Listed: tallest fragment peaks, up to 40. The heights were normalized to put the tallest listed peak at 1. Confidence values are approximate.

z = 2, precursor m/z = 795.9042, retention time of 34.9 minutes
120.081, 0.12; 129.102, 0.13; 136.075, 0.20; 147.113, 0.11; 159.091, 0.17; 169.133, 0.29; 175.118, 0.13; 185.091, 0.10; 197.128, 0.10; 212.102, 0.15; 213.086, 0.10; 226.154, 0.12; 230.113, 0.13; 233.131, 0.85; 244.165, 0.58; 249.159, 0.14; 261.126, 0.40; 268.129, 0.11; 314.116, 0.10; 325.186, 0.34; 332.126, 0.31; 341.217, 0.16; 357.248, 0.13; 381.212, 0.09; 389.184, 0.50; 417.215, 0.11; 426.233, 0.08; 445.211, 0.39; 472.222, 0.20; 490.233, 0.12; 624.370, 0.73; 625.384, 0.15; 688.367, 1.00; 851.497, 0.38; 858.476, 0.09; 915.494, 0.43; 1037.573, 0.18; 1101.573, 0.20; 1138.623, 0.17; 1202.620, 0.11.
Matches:
1. M(+15.99)LQTWGGIPSM(+15.99)LPK (very high, 99%)
Cleavages seen: 9 of 13 | Protein: Phospholipid:diacylglycerol acyltransferase (LRO1, P40345) | Protein's organism: Saccharomyces cerevisiae
Marked peaks: [(147.113, "y1"), (244.165, "y2"), (357.248, "y3"), (688.367, "y6"), (858.476, "y8"), (915.494, "y9"), (1101.573, "y10"), (1202.620, "y11"), (261.126, "b2"), (389.184, "b3"), (490.233, "b4"), (129.102, "y1-H2O"), (226.154, "y2-H2O"), (624.370, "y6-CH4SO"), (851.497, "y9-CH4SO"), (1037.573, "y10-CH4SO"), (1138.623, "y11-CH4SO"), (197.128, "b2-CH4SO"), (325.186, "b3-CH4SO"), (426.233, "b4-CH4SO"), (472.222, "b4-H2O"), (233.131, "a2"), (185.091, "internal PS"), (212.102, "internal QT-H2O"), (230.113, "internal QT"), (314.116, "internal PSM(+15.99)-H2O"), (332.126, "internal PSM(+15.99)"), (445.211, "internal IPSM(+15.99)"), (159.091, "W immonium")]

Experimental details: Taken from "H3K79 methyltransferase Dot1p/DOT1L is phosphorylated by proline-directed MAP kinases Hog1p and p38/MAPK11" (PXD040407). The sample was obtained from Saccharomyces cerevisiae. Sample conditions: material: purified Dot1p protein (gel band). The enzyme used for digestion was trypsin. Analysis was carried out on Q Exactive HF.